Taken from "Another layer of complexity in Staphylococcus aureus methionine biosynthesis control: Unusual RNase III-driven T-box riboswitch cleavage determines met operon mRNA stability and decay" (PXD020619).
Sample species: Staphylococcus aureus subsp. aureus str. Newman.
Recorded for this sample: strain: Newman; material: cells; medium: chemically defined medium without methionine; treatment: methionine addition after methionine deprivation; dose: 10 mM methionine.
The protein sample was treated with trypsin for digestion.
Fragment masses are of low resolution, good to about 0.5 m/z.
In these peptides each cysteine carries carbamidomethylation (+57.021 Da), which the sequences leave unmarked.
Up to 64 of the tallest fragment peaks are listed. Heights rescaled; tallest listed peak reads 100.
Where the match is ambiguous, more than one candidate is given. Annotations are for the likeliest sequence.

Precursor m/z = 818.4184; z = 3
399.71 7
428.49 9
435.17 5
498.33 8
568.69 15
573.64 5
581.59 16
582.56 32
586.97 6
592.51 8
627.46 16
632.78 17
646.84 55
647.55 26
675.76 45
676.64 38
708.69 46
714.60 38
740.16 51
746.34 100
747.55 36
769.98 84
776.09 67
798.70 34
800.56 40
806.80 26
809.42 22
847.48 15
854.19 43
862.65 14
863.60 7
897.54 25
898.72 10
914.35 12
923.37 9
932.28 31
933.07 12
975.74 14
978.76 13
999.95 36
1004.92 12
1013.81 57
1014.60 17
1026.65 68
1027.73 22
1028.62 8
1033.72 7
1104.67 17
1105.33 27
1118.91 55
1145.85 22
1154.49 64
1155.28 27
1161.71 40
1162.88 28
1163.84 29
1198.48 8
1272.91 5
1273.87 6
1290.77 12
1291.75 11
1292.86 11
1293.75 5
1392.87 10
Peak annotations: y4 (428.49); y6 (747.55); y7 (862.65); y8 (975.74); y9 (1104.67); y10 (1161.71); y10^2+ (581.59); y11 (1290.77); y12^2+ (714.60); y16^2+ (914.35); y17^2+ (978.76); b4 (498.33); b5 (627.46); b7^2+ (399.71); b8 (897.54); b9 (1026.65); b10^2+ (582.56); b11 (1292.86); b11^2+ (646.84); b12^2+ (675.76); b13^2+ (740.16); b15^2+ (854.19); b16^2+ (932.28); b17^2+ (1013.81); b18^3+ (708.69); b19^2+ (1118.91); b19^3+ (746.34); b20^2+ (1154.49); y11-18 (1272.91); y11-17 (1273.87); b20^3+ or y13-18^2+ (769.98); y7 isotope (863.60); b8 isotope (898.72); b9 isotope (1027.73); y10 isotope (1162.88); y11 isotope (1291.75); b11 isotope (1293.75)
Hits:
#1 RLVEENGVEHEGELDRYPLAK, probability 99%
Molecular formula: C106H169N31O36 | Calculated monoisotopic mass: 2452.2347 Da | Precursor mass error: -0.5 ppm | Backbone bonds with an ion: 16 of 20 | Protein match: DNA-directed RNA polymerase subunit beta (rpoB, A6QEJ4) | Position in protein: 693-713 | Precursor neutral mass: 2452.233 Da | Order not shown by the fragments: R1-E4, N6-G7